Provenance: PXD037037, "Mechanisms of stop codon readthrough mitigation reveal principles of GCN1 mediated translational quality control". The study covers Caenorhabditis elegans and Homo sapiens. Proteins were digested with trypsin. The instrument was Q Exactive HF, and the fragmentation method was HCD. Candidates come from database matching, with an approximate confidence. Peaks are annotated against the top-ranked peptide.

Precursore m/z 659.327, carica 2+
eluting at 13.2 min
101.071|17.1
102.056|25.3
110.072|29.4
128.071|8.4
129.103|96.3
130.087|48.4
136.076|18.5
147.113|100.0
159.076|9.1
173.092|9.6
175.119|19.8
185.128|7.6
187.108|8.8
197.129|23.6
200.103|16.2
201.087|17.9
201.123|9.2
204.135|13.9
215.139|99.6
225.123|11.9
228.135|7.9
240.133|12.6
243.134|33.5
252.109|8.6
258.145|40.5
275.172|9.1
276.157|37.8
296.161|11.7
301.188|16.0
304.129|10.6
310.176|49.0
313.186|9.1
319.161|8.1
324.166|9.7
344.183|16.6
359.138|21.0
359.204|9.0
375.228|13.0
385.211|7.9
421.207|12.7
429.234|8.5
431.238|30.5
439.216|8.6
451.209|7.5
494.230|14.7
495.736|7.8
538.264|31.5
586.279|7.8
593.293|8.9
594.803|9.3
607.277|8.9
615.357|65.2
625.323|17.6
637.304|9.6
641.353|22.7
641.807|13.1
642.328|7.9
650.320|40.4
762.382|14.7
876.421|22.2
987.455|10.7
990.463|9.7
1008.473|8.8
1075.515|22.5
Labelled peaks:
  147.113 y1
  310.176 y2
  439.216 y3
  625.323 y4
  762.382 y5
  876.421 y6
  1075.515 y8
  538.264 y8++
  594.803 y9++
  243.134 b2
  1008.473 b8
  586.279 b9++
  129.103 y1-H2O
  130.087 y1-NH3
  421.207 y3-H2O
  987.455 y7-NH3
  494.230 y7-NH3++
  225.123 b2-H2O
  296.161 b3-H2O
  990.463 b8-H2O
  495.736 b8-H2O++
  102.056 a1
  215.139 a2
  650.320 precursor-H2O++
  185.128 internal-LA
  200.103 internal-AQ
  252.109 internal-NH
  313.186 internal-LAQ
  324.166 internal-HK[Carboxymethyl]
  101.071 immonium Q
  110.072 immonium H
  136.076 immonium Y
Top hit: ELAQNHK[Carboxymethyl]EYK (0.75)